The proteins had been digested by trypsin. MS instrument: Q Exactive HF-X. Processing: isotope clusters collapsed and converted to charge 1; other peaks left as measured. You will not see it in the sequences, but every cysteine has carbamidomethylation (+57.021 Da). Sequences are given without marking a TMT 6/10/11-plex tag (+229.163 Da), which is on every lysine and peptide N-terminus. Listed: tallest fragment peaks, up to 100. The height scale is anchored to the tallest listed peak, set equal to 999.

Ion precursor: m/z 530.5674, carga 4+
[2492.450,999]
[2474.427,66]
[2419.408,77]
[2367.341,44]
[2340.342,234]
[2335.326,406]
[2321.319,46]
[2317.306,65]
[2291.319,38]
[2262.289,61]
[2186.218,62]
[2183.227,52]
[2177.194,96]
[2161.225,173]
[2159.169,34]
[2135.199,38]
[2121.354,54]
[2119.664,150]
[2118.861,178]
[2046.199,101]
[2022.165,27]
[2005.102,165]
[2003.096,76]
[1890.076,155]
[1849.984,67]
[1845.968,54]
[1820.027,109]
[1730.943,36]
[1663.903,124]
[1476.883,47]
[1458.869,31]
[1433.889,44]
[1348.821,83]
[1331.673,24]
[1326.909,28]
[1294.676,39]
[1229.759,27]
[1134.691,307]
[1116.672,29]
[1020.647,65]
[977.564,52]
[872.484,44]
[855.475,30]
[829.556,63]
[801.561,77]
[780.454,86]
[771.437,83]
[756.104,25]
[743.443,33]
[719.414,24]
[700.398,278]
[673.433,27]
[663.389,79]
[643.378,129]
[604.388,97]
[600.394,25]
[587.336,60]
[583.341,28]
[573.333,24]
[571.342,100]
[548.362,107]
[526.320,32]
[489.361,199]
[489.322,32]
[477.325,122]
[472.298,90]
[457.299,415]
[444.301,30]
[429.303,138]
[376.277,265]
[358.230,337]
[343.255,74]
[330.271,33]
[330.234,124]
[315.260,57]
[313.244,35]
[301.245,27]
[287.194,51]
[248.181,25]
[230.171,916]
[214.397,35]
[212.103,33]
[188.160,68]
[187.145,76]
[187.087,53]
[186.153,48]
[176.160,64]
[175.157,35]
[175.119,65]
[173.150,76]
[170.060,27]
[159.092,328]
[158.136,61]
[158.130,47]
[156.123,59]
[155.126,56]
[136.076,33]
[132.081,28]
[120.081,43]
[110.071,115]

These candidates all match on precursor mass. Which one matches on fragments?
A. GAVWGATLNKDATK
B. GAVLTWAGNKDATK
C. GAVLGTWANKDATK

(A)
Number of matched b and y ions: 15 for A, 10 for B and 10 for C.

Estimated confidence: 99%
Labelled peaks:
m/z 159.09: immonium W
m/z 230.17: intact tag
m/z 287.19: b1
m/z 330.23: a2
m/z 358.23: b2
m/z 376.28: y1
m/z 429.30: a3
m/z 457.30: b3
m/z 477.33: y2
m/z 548.36: y3
m/z 587.34: NKD internal
m/z 643.38: b4
m/z 663.39: y4
m/z 700.40: b5
m/z 743.44: a6
m/z 771.44: b6
m/z 872.48: b7
m/z 1020.65: y5
m/z 1116.67: y6-H2O
m/z 1134.69: y6
m/z 1229.76: y7-H2O
m/z 1348.82: y8
m/z 1458.87: y10-H2O
m/z 1476.88: y10